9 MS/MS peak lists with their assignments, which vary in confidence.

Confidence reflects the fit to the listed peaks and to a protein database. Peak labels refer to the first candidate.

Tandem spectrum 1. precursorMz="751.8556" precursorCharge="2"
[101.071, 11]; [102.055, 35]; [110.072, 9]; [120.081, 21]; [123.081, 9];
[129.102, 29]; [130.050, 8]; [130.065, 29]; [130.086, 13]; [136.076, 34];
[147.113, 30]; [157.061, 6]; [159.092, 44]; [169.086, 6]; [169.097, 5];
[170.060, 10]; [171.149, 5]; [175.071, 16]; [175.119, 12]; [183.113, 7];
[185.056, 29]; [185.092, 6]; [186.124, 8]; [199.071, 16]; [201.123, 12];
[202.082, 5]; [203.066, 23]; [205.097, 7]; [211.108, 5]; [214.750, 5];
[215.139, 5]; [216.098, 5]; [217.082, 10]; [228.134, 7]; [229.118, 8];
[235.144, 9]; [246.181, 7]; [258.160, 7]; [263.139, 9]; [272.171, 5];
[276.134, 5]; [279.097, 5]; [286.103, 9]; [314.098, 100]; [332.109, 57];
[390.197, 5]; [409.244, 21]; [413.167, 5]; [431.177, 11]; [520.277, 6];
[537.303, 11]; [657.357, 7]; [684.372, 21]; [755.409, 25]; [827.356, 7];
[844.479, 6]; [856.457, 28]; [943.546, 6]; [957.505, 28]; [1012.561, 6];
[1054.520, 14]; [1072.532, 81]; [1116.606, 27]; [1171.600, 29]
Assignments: [(147.113, "y1"), (246.181, "y2"), (409.244, "y3"), (537.303, "y4"), (684.372, "y5"), (755.409, "y6"), (217.082, "b2"), (129.102, "y1-H2O"), (130.086, "y1-NH3"), (520.277, "y4-NH3"), (199.071, "b2-H2O"), (102.055, "a1"), (431.177, "int. SEVD"), (101.071, "imm(Q)"), (120.081, "imm(F)"), (136.076, "imm(Y)")]
Best hit: ESEVDTSAFQYVK, fairly confident

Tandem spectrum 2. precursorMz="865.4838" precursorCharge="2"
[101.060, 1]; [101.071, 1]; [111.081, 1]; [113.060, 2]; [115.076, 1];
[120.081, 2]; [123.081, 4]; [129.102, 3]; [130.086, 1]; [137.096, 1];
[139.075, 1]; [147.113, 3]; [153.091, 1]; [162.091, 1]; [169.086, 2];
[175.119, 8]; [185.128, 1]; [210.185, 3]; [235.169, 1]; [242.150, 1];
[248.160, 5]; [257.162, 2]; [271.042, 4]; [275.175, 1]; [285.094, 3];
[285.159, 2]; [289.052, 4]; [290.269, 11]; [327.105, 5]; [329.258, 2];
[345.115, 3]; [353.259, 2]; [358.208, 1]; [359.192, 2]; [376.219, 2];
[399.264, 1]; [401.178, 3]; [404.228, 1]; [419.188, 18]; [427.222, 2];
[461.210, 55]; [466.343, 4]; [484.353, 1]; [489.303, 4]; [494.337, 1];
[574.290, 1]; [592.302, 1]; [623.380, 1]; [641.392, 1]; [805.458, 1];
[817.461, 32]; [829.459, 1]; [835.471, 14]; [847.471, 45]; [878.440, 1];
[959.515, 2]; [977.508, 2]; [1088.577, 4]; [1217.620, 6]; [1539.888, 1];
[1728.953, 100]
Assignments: nothing assigned
Best hit: not identified

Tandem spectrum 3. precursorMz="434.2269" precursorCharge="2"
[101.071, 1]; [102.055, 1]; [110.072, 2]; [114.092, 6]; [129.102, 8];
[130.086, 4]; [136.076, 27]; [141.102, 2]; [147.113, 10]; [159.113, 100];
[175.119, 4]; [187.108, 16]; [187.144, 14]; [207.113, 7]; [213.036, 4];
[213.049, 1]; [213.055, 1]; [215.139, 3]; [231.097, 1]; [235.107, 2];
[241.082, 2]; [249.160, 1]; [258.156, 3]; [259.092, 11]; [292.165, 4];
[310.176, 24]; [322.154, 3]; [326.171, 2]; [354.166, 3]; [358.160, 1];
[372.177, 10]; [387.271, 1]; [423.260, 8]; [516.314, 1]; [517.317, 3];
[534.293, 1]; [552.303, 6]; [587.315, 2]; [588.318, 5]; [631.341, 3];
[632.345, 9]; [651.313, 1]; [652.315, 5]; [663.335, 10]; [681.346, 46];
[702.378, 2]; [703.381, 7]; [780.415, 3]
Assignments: [(147.113, "y1"), (310.176, "y2"), (423.260, "y3"), (552.303, "y4"), (681.346, "y5"), (780.415, "y6"), (187.108, "b2"), (129.102, "y1-H2O"), (130.086, "y1-NH3"), (292.165, "y2-H2O"), (534.293, "y4-H2O"), (663.335, "y5-H2O"), (159.113, "a2"), (231.097, "int. EE-CO"), (241.082, "int. EE-H2O"), (259.092, "int. EE"), (354.166, "int. EEI-H2O"), (358.160, "int. VEE"), (372.177, "int. EEI"), (102.055, "imm(E)"), (136.076, "imm(Y)")]
Best hit: SVEEIYK, fairly confident

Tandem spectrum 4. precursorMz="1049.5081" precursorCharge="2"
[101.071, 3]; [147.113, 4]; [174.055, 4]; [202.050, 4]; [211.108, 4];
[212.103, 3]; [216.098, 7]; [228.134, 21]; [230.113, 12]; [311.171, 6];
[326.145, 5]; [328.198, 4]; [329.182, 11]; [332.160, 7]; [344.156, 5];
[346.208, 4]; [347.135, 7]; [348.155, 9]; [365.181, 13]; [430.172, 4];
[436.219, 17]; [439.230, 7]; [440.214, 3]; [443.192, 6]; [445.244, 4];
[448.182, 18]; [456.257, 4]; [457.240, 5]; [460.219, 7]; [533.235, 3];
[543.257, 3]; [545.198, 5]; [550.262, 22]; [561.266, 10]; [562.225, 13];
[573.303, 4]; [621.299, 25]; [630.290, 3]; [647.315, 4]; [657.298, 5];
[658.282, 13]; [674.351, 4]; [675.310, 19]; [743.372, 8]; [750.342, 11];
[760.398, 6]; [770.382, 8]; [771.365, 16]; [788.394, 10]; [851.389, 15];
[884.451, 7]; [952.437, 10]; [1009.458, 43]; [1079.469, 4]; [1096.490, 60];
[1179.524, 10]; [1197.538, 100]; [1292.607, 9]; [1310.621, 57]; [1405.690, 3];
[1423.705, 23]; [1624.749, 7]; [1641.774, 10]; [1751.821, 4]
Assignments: nothing assigned
Best hit: unknown

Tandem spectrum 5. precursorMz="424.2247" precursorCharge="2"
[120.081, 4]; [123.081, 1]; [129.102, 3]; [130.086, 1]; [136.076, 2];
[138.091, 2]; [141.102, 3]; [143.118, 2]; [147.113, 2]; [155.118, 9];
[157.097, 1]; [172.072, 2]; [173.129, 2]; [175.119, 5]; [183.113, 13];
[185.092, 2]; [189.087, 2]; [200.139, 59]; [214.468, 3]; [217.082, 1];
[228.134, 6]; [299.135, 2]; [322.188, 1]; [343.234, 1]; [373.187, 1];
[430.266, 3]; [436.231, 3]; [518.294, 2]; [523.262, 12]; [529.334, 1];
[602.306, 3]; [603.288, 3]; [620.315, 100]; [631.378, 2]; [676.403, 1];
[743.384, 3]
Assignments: [(175.119, "y1"), (322.188, "y2"), (436.231, "y3"), (523.262, "y4"), (620.315, "y5"), (228.134, "b2"), (602.306, "y5-H2O"), (603.288, "y5-NH3"), (200.139, "a2"), (157.097, "int. PS-CO"), (185.092, "int. PS"), (299.135, "int. PSN"), (120.081, "imm(F)")]
Best hit: NLPSNFR, fairly confident

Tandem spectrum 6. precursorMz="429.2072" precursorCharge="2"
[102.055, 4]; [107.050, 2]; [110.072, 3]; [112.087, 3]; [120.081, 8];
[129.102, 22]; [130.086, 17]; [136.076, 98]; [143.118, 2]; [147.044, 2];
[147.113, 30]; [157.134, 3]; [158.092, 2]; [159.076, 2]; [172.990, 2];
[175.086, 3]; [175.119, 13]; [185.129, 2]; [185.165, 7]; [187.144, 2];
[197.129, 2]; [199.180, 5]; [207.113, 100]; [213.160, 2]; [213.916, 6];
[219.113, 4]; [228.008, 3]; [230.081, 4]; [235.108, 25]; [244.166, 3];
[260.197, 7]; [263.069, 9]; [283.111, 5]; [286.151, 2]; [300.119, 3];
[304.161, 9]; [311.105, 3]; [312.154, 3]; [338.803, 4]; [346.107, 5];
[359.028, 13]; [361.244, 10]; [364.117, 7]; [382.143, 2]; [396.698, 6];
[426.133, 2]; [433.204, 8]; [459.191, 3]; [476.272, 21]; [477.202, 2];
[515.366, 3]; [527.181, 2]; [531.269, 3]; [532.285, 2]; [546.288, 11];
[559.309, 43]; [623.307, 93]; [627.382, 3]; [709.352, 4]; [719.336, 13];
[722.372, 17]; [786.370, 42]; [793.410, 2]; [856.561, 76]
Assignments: [(147.113, "y1"), (260.197, "y2"), (361.244, "y3"), (476.272, "y4"), (623.307, "y5"), (312.154, "y5++"), (786.370, "y6"), (235.108, "b2"), (382.143, "b3"), (129.102, "y1-H2O"), (130.086, "y1-NH3"), (559.309, "y5-CH4SO"), (722.372, "y6-CH4SO"), (207.113, "a2"), (263.069, "int. M(ox)D"), (283.111, "int. YM(ox)-CO"), (311.105, "int. YM(ox)"), (346.107, "int. M(ox)DT-H2O"), (364.117, "int. M(ox)DT"), (426.133, "int. YM(ox)D"), (477.202, "int. M(ox)DTI"), (527.181, "int. YM(ox)DT"), (136.076, "imm(Y)")]
Best hit: AYM(ox)DTIK, fairly confident

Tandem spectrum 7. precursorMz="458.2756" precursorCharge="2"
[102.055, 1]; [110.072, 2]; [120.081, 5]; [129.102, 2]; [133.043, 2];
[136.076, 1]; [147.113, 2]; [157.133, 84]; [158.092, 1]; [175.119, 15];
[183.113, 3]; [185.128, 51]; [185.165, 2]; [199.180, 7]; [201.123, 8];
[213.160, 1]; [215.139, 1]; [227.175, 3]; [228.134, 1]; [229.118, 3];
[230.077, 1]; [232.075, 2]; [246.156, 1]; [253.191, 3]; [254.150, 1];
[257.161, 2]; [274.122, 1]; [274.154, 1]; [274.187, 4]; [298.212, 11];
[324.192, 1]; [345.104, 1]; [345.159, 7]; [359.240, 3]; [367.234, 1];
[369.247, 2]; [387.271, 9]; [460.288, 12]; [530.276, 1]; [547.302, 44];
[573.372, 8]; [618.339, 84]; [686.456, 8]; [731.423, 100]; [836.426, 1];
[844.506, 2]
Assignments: [(175.119, "y1"), (274.187, "y2"), (387.271, "y3"), (547.302, "y4"), (274.154, "y4++"), (618.339, "y5"), (731.423, "y6"), (844.506, "y7"), (185.128, "b2"), (298.212, "b3"), (369.247, "b4"), (158.092, "y1-NH3"), (257.161, "y2-NH3"), (530.276, "y4-NH3"), (157.133, "a2"), (185.165, "int. IV-CO"), (199.180, "int. LL-CO"), (213.160, "int. IV"), (227.175, "int. LL"), (232.075, "int. AC(cam)"), (274.122, "int. C(cam)I"), (345.159, "int. LAC(cam)"), (133.043, "imm(C(cam))")]
Best hit: ALLAC(cam)IVR, confident

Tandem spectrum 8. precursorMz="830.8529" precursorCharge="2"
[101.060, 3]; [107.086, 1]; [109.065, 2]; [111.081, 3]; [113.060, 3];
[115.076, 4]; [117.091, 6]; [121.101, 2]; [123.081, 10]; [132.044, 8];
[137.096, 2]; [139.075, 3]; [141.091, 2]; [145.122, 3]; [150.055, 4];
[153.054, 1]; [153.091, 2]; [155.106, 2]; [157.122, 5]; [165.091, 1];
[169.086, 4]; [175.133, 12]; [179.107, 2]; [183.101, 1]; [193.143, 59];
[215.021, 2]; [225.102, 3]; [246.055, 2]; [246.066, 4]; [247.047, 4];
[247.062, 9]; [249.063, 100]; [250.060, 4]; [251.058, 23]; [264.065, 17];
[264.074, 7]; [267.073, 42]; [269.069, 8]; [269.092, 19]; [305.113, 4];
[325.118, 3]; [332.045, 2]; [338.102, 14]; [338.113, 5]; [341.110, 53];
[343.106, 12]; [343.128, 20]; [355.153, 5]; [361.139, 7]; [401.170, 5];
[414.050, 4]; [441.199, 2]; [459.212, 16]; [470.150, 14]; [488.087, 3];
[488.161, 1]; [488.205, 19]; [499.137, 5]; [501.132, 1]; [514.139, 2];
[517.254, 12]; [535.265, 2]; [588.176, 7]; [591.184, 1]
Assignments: nothing assigned
Best hit: none found

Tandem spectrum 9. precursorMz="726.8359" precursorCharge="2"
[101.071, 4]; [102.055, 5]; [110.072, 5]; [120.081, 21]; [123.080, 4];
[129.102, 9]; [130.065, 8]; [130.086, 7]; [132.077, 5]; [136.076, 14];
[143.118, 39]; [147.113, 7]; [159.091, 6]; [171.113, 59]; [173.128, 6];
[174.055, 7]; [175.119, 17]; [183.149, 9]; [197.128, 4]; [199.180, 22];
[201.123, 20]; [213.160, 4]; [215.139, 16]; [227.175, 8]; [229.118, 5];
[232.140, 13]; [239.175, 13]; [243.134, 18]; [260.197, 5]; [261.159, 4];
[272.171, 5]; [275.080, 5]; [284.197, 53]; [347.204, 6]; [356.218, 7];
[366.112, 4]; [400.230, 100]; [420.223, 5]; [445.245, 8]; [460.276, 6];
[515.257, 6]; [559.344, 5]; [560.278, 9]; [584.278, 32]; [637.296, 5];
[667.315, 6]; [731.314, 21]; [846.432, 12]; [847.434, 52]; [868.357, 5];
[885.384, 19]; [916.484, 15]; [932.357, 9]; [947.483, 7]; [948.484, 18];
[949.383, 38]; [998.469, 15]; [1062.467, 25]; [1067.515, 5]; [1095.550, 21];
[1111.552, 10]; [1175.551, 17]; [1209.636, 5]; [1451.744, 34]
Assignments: nothing assigned
Best hit: no reliable match

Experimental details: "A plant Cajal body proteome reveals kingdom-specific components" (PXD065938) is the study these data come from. The sample comes from Nicotiana benthamiana. Peptides were produced with trypsin as the protease. The software merged each recognised isotope cluster into one peak at charge 1.